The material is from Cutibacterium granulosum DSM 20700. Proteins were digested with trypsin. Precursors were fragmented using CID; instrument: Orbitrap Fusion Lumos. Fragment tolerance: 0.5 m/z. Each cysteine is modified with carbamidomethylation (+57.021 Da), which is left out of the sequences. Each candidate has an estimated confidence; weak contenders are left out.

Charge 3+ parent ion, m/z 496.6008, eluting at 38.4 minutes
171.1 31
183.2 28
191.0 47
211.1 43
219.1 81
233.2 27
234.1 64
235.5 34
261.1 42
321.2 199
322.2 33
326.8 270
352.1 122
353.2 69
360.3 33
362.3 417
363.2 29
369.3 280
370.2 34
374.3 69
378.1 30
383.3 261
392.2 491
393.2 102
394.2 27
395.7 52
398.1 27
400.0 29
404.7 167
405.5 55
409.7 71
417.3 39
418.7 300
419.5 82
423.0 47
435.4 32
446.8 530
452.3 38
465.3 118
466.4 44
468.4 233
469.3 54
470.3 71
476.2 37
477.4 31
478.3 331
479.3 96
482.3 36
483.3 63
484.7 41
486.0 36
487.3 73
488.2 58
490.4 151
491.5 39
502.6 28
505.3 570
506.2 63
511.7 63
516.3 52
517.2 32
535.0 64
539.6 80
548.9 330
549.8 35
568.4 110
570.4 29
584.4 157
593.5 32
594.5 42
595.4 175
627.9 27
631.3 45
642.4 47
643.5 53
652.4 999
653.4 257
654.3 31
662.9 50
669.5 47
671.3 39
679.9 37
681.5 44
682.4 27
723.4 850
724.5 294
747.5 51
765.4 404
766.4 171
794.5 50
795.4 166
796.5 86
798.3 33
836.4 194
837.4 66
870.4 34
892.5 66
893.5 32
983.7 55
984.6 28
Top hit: ITHAGDGIAFLASSK
ID confidence: almost certain
Other candidates: none
Modified residues: none; Share of listed intensity explained: 57%; Bond coverage: 9 of 14; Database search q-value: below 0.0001; Organism: Cutibacterium granulosum; Measured neutral mass: 1486.781 Da; Stretches of unproven order: I1-H3, A4-D6, G7-I8
Fragment assignments: {"234.1": "y2+", "321.2": "y3+", "326.8": "b7++ or y6++", "352.1": "b3+", "362.3": "y7++", "383.3": "b8++", "392.2": "y4+", "393.2": "y4+ iso1", "418.7": "y8++ or b9++", "487.3": "y5-H2O+", "505.3": "y5+", "506.2": "y5+ iso1", "548.9": "b11++", "584.4": "b12++", "595.4": "b6+", "652.4": "y6+", "653.4": "y6+ iso1", "671.3": "b14++", "723.4": "y7+", "724.5": "y7+ iso1", "765.4": "b8+", "766.4": "b8+ iso1", "836.4": "b9+ or y8+"}